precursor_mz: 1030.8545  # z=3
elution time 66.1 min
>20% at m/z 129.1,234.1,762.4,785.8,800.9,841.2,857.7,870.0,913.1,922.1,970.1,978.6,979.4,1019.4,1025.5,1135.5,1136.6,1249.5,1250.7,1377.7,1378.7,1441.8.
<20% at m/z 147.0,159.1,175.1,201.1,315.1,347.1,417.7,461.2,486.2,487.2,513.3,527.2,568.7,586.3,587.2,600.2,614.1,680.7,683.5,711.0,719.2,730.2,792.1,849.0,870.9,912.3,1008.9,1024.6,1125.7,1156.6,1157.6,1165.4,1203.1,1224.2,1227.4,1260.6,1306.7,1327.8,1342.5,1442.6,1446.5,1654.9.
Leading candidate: QGREQNKPDSSPLYIQNPFETSLNISK
Confidence: 99%
Also possible: n/a
Modifications: none; Intensity explained: 41%; Cleavages seen: 13 of 26; Source protein: Poly(A) RNA polymerase, mitochondrial (MTPAP, Q9NVV4); Location: 462-488; Stretches of unproven order: Q1-K7, P8-D9, P12-L13, P18-E20, T21-L23
What each peak is: y1 = 147.0; y2 = 234.1; y3 = 347.1; y4 = 461.2; y7 = 762.4; y10 = 1135.5; y11 = 1249.5; y12 = 1377.7; y18^2 = 1019.4; y20^2 = 1125.7; b9^2 = 527.2; b11 = 1227.4; b13^2 = 719.2; b14^2 = 800.9; b15^2 = 857.7; b17^2 = 978.6; b20^2 = 1165.4; y1-H2O = 129.1; b14-H2O^2 = 792.1; b23-H2O^2 = 1306.7; y10 13C = 1136.6; y11 13C = 1250.7; y12 13C = 1378.7

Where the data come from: The sample was taken from Homo sapiens. The sample: strain: HEK; material: cell lysate; extract: GFP-Trap immunoprecipitation, on-bead trypsin/LysC digest; time: 2 days after transfection. The protease here was trypsin. These are HCD spectra acquired on Orbitrap Fusion. Expect fragment mass errors of up to 0.5 m/z.